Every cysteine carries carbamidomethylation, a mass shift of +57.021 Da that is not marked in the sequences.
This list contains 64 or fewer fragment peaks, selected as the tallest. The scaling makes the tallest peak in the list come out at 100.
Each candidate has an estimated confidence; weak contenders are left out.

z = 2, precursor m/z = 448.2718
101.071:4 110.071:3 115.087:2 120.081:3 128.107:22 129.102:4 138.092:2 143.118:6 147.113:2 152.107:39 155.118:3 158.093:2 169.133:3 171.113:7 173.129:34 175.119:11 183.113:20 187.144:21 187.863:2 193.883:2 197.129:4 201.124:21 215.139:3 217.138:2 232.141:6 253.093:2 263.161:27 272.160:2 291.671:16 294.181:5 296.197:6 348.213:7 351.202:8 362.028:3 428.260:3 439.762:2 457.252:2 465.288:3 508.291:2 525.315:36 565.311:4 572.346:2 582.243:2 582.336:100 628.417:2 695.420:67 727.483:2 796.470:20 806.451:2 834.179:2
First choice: VTLGPK(cr)GR
Estimated probability: 99%
Mods: crotonylation on K6 | Formula: C40H70N12O11 | Calculated monoisotopic mass: 894.5287 Da | Matched intensity: 79% | Bonds covered: 7 of 7 | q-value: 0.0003 | Protein: Chaperonin GroEL (groEL, P0A6F7) | Organism: Escherichia coli
Fragment matches: 582.336 is y5, 695.420 is y6, 525.315 is y4, 173.129 is a2, 263.161 is y4^2+, 187.144 is int. TL-28, 201.124 is b2, 796.470 is y7, 183.113 is b2-18, 291.671 is y5^2+, 175.119 is y1, 351.202 is int. GPK(cr), 171.113 is int. LG, 348.213 is y6^2+, 143.118 is int. LG-28, 296.197 is b3-18, 232.141 is y2, 294.181 is int. PK(cr), 197.129 is int. TL-18, 565.311 is y5-17, 215.139 is int. TL, 428.260 is y3, 158.093 is y1-17, 272.160 is int. TLG, 508.291 is y4-17, 439.762 is parent-17^2+

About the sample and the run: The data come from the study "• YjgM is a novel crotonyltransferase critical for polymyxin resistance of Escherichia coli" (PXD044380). Material from Escherichia coli was analysed. Whole-cell protein digested with trypsin; crotonyl-lysine peptides enriched with anti-crotonyl resin; nanoLC on a 15 cm C18 column with a 40 min gradient; NSI Q Exactive Plus MS/MS. The sample: material: whole-cell protein; genotype: wild type; extract: crotonyl-lysine peptide enrichment. Proteins were proteolysed with trypsin. Fragmentation type: HCD.